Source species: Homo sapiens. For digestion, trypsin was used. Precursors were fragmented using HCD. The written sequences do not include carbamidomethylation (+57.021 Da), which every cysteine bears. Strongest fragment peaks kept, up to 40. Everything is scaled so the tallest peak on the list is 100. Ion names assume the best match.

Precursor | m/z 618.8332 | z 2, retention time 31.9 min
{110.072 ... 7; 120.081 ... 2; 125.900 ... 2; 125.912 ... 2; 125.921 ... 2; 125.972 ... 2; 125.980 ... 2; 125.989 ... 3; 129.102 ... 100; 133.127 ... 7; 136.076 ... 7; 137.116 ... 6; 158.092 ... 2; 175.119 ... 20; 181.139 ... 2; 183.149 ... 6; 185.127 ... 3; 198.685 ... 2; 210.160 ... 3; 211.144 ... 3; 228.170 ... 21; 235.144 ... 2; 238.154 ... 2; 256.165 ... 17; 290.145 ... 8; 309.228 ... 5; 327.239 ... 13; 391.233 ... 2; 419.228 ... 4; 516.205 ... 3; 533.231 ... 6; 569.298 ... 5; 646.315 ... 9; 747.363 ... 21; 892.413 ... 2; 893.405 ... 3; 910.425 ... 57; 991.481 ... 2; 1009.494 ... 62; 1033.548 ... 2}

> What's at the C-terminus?
R (arginine).

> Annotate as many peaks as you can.
ion	m/z
y_1+ +R	175.119
y_2+ +D	290.145
y_4+ +NE	533.231
y_5+ +L	646.315
y_6+ +T	747.363
y_7+ +Y	910.425
y_8+ +V	1009.494
y_9++ +K	569.298
b_2+ +VK	228.170
b_3+ +V	327.239
y_1-NH3+	158.092
y_4-NH3+	516.205
y_7-H2O+	892.413
y_7-NH3+	893.405
y_8-H2O+	991.481
b_2-H2O+	210.160
b_2-NH3+	211.144
b_3-H2O+	309.228
int(KVY)	391.233
immonium Y	136.076

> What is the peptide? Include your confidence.
VKVYTLNEDR (confidence 99%)

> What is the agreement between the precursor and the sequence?
The theoretical m/z is 618.8328, which gives an error of +0.7 ppm.